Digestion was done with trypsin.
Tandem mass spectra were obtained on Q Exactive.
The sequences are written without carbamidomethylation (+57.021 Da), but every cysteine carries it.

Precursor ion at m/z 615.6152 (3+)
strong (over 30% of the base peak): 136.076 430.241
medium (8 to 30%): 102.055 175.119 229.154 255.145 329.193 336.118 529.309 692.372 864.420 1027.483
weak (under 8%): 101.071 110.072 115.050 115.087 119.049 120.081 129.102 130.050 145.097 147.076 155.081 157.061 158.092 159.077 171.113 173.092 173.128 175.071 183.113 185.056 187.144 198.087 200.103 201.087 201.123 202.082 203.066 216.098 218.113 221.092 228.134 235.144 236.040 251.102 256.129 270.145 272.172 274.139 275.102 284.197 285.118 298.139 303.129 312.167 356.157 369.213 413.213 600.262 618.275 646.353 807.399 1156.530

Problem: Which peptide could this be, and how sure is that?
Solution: DSISNTAEYGDYVTGPR - 99%

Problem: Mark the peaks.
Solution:
ion	m/z
y1	175.119
y2	272.172
y3	329.193
y4	430.241
y5	529.309
y6	692.372
y7	807.399
y8	864.420
y9	1027.483
y10	1156.530
b2	203.066
b6	618.275
y1-NH3	158.092
y2-NH3	255.145
y3-NH3	312.167
y4-NH3	413.213
b2-H2O	185.056
b3-H2O	298.139
b6-H2O	600.262
a2	175.071
int(TA-CO)	145.097
int(GP)	155.081
int(TG)	159.077
int(TA)	173.092
int(SI-CO)	173.128
int(SI-H2O)	183.113
int(NT-H2O)	198.087
int(AE)	201.087
int(SI)	201.123
int(SN)	202.082
int(NT)	216.098
int(YG)	221.092
int(TGP)	256.129
int(SNT-H2O)	285.118
int(SNT)	303.129
int(YGD)	336.118
E immonium	102.055
Y immonium	136.076

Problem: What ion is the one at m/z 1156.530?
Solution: m/z 1156.530 is y10: the last 10 residues (EYGDYVTGPR), charge 1+.

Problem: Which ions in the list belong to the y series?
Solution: y1, y2, y3, y4, y5, y6, y7, y8, y9 and y10.